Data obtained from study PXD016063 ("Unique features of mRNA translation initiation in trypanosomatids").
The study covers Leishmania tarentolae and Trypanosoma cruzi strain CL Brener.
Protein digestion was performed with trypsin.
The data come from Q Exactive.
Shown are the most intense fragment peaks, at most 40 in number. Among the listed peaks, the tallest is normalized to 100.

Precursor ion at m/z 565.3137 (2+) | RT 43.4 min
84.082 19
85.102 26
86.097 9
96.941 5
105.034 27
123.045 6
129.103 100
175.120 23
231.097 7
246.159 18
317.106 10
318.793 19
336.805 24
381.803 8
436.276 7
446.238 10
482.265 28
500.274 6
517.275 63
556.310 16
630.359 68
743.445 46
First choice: EEKLIAAEAR
Estimated confidence: very strong, 99%
Modifications: none
Formula: C48H84N14O17
Calculated monoisotopic mass: 1128.6139 Da
Error: -0.9 ppm
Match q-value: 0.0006
Source protein: 40S ribosomal protein S4 (Tc00.1047053509683.117, Q4D5P4)
Taxon: Trypanosoma cruzi
Residues whose order the peaks leave open: A7-E8
Labelled peaks: 175.12 [y1], 246.16 [y2], 446.24 [y4], 517.28 [y5], 630.36 [y6], 743.45 [y7], 436.28 [y8^2+], 500.27 [b4], 482.27 [b4-H2O], 231.10 [a2], 556.31 [precursor-H2O^2+], 84.08 [immonium K-NH3], 86.10 [immonium L/I]